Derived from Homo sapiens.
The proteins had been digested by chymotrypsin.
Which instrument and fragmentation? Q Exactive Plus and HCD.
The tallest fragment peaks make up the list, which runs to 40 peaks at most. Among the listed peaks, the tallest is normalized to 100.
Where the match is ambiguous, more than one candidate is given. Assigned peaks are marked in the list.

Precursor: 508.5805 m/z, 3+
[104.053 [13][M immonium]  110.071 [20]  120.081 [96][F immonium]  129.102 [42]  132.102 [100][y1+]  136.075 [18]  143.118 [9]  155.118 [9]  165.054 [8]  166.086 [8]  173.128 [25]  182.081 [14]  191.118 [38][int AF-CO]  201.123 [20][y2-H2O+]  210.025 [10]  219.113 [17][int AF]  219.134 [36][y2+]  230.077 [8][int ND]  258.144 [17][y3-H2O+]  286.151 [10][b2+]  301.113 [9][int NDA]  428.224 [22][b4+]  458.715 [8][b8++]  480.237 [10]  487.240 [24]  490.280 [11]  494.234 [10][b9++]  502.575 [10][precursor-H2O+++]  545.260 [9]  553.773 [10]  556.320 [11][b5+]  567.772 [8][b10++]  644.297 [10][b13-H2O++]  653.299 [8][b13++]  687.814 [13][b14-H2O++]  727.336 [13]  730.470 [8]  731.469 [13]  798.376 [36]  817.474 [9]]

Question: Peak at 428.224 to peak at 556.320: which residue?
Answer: The residue matching the gap of 128.096 is lysine (K), residue mass 128.095.

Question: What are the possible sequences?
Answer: ERAAKMNDAFGGGSL, high

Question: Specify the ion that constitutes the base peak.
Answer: The ion at m/z 132.102 is y1+, corresponding to the last residue (L), charge 1+.

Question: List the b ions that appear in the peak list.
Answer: b2, b4, b5, b8, b9, b10 and b13.